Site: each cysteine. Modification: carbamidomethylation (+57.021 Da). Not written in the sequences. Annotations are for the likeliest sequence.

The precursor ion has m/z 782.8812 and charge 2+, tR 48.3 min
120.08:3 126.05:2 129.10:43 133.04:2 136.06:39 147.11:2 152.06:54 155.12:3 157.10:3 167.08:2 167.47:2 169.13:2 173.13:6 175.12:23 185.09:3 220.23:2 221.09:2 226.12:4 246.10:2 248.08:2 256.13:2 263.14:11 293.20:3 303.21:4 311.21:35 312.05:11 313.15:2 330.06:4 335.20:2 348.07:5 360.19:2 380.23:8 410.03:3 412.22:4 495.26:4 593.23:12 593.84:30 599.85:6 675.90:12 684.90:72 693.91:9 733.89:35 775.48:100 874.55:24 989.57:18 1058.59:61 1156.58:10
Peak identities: y1 +R = 175.12; y2 +K = 303.21; y6 = 775.48; y7 +V = 874.55; y8 +D = 989.57; y9 +S(ph) = 1156.58; y9-H3PO4 = 1058.59; b3-H3PO4 = 311.21; b5-H3PO4 = 593.23; parent-H3PO4 2+ = 733.89; internal VY = 263.14; internal PVY = 360.19
First choice: S(ph)IKS(ph)DVPVYLKR - 0.99
Chemical formula: C64H111N17O24P2; Mass error: +1.0 ppm; Explained intensity: 49%; Bond coverage: 6 of 11; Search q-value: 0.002; From protein: Centrosomal protein of 170 kDa (CEP170, Q5SW79); Residues: 356-367; Organism: Homo sapiens; Neutral mass: 1563.748 Da; Residues the ladder does not order: S1-K3, P7-L10

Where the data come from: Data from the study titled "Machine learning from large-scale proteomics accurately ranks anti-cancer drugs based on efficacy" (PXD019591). Sample origin: Homo sapiens. Sample details: material: cancer cell line. Proteins were subjected to digestion with trypsin. Measurements were performed with Q Exactive Plus as the instrument.